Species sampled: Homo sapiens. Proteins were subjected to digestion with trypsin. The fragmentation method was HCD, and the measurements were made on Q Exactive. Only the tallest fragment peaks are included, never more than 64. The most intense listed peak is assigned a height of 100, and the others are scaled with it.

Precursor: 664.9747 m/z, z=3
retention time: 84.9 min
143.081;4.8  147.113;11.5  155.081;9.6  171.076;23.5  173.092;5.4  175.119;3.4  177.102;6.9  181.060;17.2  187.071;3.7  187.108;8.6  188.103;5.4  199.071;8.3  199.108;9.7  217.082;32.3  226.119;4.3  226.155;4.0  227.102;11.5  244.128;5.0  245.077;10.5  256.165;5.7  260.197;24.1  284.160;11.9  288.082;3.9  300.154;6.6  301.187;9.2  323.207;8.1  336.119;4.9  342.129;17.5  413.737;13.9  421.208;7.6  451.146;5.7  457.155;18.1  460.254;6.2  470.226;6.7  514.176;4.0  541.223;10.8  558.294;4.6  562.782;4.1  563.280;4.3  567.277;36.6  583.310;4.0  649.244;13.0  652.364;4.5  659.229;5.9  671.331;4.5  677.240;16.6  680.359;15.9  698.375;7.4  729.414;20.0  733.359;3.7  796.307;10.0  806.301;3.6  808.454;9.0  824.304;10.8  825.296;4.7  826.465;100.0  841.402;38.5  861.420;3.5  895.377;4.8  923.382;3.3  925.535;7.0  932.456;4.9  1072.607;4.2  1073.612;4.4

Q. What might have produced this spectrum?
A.
1. DEPEDDGYFVPPKEDIK [99%]

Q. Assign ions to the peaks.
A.
- y1, 147.113
- a2, 217.082
- b2, 245.077
- y2, 260.197
- internal DDG, 288.082
- internal PPK, 323.207
- internal DGY, 336.119
- b3, 342.129
- y7^2+, 413.737
- internal DDGY, 451.146
- internal PEDD, 457.155
- internal PKED, 470.226
- internal PEDDG, 514.176
- internal PPKED, 567.277
- internal PKEDI, 583.310
- internal PEDDGY, 677.240
- internal PPKEDI, 680.359
- y6, 729.414
- y7-H2O, 808.454
- y7, 826.465
- y8, 925.535
- y9, 1072.607
- y9 isotope, 1073.612

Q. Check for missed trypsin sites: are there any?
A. 1; cleavage was missed after K13.

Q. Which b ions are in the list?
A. b2 and b3.